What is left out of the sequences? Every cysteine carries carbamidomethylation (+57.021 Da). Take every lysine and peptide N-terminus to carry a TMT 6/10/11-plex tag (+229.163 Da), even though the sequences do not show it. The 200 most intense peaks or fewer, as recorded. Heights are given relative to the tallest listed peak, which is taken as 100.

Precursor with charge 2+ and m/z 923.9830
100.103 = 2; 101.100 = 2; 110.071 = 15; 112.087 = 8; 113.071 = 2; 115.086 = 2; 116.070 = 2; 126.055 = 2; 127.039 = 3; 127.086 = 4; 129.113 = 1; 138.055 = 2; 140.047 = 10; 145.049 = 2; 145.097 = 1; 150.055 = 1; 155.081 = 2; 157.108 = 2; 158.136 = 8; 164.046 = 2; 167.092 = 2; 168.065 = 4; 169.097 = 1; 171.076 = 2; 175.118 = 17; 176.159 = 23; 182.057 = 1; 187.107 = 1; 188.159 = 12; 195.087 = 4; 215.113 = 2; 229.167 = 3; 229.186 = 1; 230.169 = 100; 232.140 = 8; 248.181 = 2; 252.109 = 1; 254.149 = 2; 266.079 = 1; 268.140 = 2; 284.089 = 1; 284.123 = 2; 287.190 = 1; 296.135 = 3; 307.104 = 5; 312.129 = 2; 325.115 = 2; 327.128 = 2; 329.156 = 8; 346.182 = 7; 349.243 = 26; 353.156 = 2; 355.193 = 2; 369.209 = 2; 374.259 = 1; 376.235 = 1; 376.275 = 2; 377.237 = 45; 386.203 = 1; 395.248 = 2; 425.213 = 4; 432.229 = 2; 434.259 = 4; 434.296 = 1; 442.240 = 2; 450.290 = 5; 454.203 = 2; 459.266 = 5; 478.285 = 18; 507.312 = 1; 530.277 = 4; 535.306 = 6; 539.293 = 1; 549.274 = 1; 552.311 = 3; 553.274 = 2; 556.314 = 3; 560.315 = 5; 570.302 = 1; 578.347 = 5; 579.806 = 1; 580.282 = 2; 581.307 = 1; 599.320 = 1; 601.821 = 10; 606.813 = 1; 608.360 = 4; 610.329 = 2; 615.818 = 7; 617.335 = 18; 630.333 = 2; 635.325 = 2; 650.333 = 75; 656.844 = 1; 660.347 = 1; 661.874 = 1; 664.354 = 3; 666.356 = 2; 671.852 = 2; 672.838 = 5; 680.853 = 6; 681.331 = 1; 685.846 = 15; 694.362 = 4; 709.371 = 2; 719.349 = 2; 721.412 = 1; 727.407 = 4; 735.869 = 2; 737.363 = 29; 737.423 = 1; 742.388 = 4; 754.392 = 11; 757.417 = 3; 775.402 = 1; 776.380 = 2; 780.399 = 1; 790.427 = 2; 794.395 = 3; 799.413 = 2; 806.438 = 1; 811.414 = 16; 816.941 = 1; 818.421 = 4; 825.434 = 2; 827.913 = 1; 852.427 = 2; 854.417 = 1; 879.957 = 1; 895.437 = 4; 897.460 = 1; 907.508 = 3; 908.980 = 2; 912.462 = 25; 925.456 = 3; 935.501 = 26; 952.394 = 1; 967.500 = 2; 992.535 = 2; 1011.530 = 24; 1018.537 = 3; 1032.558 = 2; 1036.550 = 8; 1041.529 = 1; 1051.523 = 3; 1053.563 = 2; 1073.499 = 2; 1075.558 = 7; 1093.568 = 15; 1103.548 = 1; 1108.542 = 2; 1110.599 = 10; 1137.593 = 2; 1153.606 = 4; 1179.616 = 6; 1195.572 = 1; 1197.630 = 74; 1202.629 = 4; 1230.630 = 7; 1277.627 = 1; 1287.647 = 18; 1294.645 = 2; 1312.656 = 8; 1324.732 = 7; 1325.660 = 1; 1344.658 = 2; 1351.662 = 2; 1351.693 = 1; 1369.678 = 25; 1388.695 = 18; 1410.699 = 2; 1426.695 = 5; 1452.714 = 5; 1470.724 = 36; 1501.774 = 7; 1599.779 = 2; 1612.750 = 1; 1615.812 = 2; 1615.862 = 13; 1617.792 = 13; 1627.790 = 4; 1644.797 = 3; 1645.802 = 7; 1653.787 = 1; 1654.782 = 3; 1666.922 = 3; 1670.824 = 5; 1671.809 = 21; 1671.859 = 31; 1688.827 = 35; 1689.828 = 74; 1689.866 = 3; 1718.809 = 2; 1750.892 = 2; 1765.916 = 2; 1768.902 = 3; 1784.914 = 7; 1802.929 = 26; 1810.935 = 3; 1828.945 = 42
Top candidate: FTGDSVVTGHGTINGR
How sure: high, 99%
PTMs: only the fixed ones
Calculated monoisotopic mass: 1845.9536 Da
Precursor error: -1.2 ppm
Cleavages seen: 15 of 15
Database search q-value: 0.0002
Protein match: Propionyl-CoA carboxylase beta chain, mitochondrial (NEMVEDRAFT_v1g188859, A7SED5)
Protein positions: 110-125
Protein's organism: Nematostella vectensis
Neutral mass: 1845.951 Da
Residues the ladder does not order: none
Peak labels: {"230.169": "whole tag", "650.333": "b4", "1197.630": "y12", "377.237": "b1", "1470.724": "y15", "737.363": "b5", "935.501": "b7", "349.243": "a1", "1369.678": "y14", "912.462": "y9", "1011.530": "y10", "478.285": "b2", "617.335": "y6", "1388.695": "b12", "1287.647": "b11", "175.118": "y1", "811.414": "y8", "110.071": "Imm-H", "1093.568": "b9", "685.846": "b12-H2O++", "754.392": "y7", "1110.599": "y11", "232.140": "y2", "1036.550": "b8", "329.156": "y3-NH3", "1312.656": "y13", "112.087": "Imm-R-NH3", "346.182": "y3", "1230.630": "b10", "1075.558": "b9-H2O", "1501.774": "b13", "615.818": "b10++", "1179.616": "y12-H2O", "535.306": "b3", "459.266": "y4", "450.290": "a2", "1452.714": "y15-H2O", "560.315": "y5", "742.388": "b13-H2O++", "895.437": "y9-NH3", "818.421": "b6-H2O", "1202.629": "a10", "195.087": "internal GH", "794.395": "y8-NH3", "296.135": "internal TGH", "907.508": "a7", "1018.537": "b8-H2O", "735.869": "y15++", "635.325": "b11-H2O++", "167.092": "internal GH-CO", "709.371": "a5", "157.108": "y1-H2O", "1294.645": "y13-H2O", "1351.662": "y14-H2O", "442.240": "y4-NH3", "353.156": "internal TGHG", "215.113": "y2-NH3", "1615.812": "b14", "719.349": "b5-H2O", "799.413": "b14-H2O++", "169.097": "internal SV-H2O", "606.813": "b10-H2O++", "827.913": "b15-H2O++", "507.312": "a3", "187.107": "internal SV", "252.109": "internal GHG", "386.203": "internal GTIN", "129.113": "Imm-R", "599.320": "y12++"}

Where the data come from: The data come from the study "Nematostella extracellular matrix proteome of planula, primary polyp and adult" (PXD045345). Species sampled: Nematostella vectensis. Experimental condition: material: decellularized mesoglea (extracellular matrix). Proteins were proteolysed with trypsin. Acquisition was done on Q Exactive.